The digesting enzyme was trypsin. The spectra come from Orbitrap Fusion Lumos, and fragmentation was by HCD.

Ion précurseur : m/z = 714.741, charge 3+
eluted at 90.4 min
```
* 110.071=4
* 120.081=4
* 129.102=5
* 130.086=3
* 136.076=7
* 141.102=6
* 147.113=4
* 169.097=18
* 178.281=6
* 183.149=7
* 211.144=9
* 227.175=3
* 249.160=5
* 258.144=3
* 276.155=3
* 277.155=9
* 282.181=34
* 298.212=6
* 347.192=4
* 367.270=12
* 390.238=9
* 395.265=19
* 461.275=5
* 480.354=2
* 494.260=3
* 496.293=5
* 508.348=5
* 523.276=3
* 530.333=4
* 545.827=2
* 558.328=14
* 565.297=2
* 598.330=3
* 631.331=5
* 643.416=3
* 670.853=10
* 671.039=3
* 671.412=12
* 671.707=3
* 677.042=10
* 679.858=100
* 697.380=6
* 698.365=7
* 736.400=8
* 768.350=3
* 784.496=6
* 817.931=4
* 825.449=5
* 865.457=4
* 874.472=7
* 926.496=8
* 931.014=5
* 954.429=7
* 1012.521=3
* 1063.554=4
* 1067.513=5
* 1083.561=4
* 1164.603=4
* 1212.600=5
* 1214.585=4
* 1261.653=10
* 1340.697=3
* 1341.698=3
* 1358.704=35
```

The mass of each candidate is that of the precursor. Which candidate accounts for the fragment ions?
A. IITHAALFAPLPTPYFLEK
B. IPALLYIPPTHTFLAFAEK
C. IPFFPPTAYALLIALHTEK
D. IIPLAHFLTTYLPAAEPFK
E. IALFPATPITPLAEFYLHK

Answer: B

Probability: 99%
Marked peaks: 110.071 -> imm H, 120.081 -> imm F, 129.102 -> y1-H2O, 130.086 -> y1-NH3, 136.076 -> imm Y, 141.102 -> internal PA-CO, 147.113 -> y1, 169.097 -> internal PA, 183.149 -> a2, 211.144 -> b2, 227.175 -> internal LL, 249.160 -> internal LY-CO, 258.144 -> y2-H2O, 276.155 -> y2, 277.155 -> internal LY, 282.181 -> b3, 298.212 -> internal ALL, 347.192 -> y3, 367.270 -> a4, 390.238 -> internal LLY, 395.265 -> b4, 461.275 -> internal ALLY, 480.354 -> a5, 494.260 -> y4, 508.348 -> b5, 523.276 -> y9-H2O++, 558.328 -> internal PALLY, 565.297 -> y5, 631.331 -> y11++, 643.416 -> a6, 670.853 -> y12-H2O++, 671.412 -> b6, 677.042 -> y18+++, 679.858 -> y12++, 736.400 -> y13++, 784.496 -> b7, 817.931 -> y14++, 825.449 -> y7, 874.472 -> y15++, 926.496 -> y8, 931.014 -> y16++, 1063.554 -> y9, 1164.603 -> y10, 1261.653 -> y11, 1340.697 -> y12-H2O, 1341.698 -> y12-H2O isotope, 1358.704 -> y12